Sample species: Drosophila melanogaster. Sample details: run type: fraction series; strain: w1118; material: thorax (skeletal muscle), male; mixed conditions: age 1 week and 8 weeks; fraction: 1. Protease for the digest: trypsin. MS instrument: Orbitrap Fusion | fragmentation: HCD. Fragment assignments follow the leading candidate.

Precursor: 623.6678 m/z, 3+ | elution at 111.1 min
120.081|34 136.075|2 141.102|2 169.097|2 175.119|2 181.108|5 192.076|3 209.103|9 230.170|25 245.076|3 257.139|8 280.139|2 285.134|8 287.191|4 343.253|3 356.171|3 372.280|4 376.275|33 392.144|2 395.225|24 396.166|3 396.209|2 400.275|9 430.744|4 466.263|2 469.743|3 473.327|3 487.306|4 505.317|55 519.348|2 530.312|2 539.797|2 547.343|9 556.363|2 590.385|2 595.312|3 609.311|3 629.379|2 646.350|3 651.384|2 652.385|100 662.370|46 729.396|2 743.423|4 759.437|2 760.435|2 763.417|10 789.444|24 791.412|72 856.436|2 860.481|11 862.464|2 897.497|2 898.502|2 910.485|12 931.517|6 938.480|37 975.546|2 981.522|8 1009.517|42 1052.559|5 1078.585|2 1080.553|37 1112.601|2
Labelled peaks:
mz,ion
376.28,y1
505.32,y2
652.39,y3
789.44,y4
395.23,y4^2+
860.48,y5
430.74,y5^2+
931.52,y6
466.26,y6^2+
1078.59,y7
539.80,y7^2+
287.19,b1
400.28,b2
547.34,b3
662.37,b4
791.41,b5
938.48,b6
1009.52,b7
1080.55,b8
609.31,b9^2+
487.31,y2-H2O
595.31,y8-H2O^2+
372.28,a2
519.35,a3
763.42,a5
910.49,a6
981.52,a7
1052.56,a8
181.11,int(AH-CO)
209.10,int(AH)
245.08,int(DE)
257.14,int(HF-CO)
280.14,int(AAH)
285.13,int(HF)
356.17,int(AHF)
392.14,int(FDE)
120.08,immonium F
230.17,cleaved tag
Match: [TMT6plex]-GLFDEFAAHFEK[TMT6plex] (confident)
PTMs: a TMT 6/10/11-plex tag on the N-terminus and a TMT 6/10/11-plex tag on K12
Elemental formula: C83[13C]8H131N17[15N]2O23
Theoretical neutral mass: 1867.9874 Da
Explained intensity: 92%
Cleavages seen: 11 of 11
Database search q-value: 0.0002
Observed mass: 1867.982 Da